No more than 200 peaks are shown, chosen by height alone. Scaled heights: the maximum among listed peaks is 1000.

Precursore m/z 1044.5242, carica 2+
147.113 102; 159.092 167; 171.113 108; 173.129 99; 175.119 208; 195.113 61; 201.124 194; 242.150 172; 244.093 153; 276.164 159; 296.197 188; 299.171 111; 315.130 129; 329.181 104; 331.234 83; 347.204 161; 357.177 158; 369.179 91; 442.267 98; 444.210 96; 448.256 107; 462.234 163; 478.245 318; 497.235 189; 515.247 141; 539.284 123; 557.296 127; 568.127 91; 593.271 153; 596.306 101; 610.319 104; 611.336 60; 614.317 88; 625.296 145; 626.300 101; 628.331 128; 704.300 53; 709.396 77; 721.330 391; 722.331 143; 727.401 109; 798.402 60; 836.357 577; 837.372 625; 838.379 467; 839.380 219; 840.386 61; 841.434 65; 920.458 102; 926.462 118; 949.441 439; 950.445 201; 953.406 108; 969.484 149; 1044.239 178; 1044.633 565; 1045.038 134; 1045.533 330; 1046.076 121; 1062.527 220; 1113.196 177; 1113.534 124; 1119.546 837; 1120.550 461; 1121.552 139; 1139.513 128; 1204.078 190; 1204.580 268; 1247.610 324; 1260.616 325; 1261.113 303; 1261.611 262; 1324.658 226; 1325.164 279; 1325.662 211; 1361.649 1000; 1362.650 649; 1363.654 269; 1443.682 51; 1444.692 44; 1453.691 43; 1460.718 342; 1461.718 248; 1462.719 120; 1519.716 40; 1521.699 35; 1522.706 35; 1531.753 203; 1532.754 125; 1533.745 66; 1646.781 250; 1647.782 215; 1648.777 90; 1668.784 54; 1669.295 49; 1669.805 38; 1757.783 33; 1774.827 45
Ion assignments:
175.119: y1+
276.164: y2+
347.204: y3+
478.245: y4+
593.271: y5+
721.330: y6+
836.357: y7+
949.441: y8+
1062.527: y9+
1119.546: y10+
1247.610: y11+
1361.649: y12+
1460.718: y13+
1531.753: y14+
1646.781: y15+
1774.827: y16+
201.124: b2+
442.267: b4+
557.296: b5+
628.331: b6+
727.401: b7+
841.434: b8+
704.300: y6-NH3+
1443.682: y13-NH3+
296.197: b3-H2O+
539.284: b5-H2O+
610.319: b6-H2O+
173.129: a2+
171.113: int(AV)
242.150: int(LQ)
244.093: int(QD)
299.171: int(QGL)
315.130: int(QDA)
329.181: int(SLQ)
357.177: int(LQD)
444.210: int(SLQD)
722.331: y6+ 13C
950.445: y8+ 13C
1120.550: y10+ 13C
1121.552: y10+ 13C2
1362.650: y12+ 13C
1363.654: y12+ 13C2
1444.692: y13-NH3+ 13C
1461.718: y13+ 13C
1462.719: y13+ 13C2
1532.754: y14+ 13C
1533.745: y14+ 13C2
1647.782: y15+ 13C
1648.777: y15+ 13C2
ID: LSLQDAVNQGLIDQDMATR
Est. probability: 0.99
Molecular formula: C86H146N26O32S | Monoisotopic mass: 2087.0317 Da | Matched intensity: 58% | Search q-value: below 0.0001 | From protein: Desmoplakin (Dsp, E9Q557) | Organism: Mus musculus | Measured neutral mass: 2087.034 Da | Stretches of unproven order: L1-S2

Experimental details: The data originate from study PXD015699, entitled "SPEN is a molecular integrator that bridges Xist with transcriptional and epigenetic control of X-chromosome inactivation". This one is from Mus musculus. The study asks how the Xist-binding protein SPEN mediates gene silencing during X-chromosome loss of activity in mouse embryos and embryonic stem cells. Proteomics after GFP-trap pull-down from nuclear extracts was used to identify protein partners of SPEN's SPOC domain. Recorded for this sample: material: nuclear extract; extract: GFP-trap immunoprecipitate. The protease here was trypsin. Mass spectrometer Q Exactive HF-X, fragmentation HCD.